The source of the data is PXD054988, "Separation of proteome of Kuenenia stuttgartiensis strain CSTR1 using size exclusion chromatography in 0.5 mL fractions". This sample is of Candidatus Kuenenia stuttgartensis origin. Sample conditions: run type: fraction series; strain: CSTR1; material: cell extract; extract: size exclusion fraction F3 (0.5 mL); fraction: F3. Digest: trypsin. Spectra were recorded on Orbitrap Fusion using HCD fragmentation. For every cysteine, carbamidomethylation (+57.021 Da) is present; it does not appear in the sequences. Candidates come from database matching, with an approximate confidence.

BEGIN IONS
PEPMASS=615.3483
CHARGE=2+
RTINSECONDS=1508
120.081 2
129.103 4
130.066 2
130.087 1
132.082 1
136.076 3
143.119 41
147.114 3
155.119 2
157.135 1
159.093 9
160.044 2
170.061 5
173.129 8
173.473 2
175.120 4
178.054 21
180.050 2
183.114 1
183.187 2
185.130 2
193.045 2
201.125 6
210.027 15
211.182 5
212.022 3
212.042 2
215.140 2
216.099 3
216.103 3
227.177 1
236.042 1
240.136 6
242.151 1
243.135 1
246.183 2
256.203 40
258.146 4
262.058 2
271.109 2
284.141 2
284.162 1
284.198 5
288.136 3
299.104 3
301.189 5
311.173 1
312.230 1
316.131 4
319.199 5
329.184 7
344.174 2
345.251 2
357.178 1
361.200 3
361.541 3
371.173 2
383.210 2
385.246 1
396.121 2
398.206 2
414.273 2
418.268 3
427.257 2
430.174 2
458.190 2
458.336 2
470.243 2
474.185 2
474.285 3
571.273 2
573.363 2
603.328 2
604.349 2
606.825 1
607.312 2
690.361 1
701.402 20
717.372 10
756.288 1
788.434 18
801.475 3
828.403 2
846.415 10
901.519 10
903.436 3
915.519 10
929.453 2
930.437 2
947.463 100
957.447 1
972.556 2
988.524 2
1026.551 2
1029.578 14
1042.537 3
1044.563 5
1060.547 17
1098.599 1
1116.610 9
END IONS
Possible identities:
  LSGALSPWVTAK, near certain, 99%
Precursor mass error: +0.4 ppm
From protein: Aconitate hydratase A (acnA, Q1Q0V3)
Location: 161-172
Protein's organism: Kuenenia stuttgartiensis
Marked peaks: 147.11 y1, 319.20 y3, 418.27 y4, 604.35 y5, 701.40 y6, 788.43 y7, 901.52 y8, 972.56 y9, 1029.58 y10, 1116.61 y11, 201.13 b2, 258.15 b3, 329.18 b4, 129.10 y1-H2O, 130.09 y1-NH3, 301.19 y3-H2O, 1098.60 y11-H2O, 183.11 b2-H2O, 240.14 b3-H2O, 311.17 b4-H2O, 173.13 a2, 216.10 internal-SGA, 242.15 internal-GAL, 371.17 internal-SPW, 383.21 internal-PWV, 470.24 internal-SPWV, 159.09 Imm-W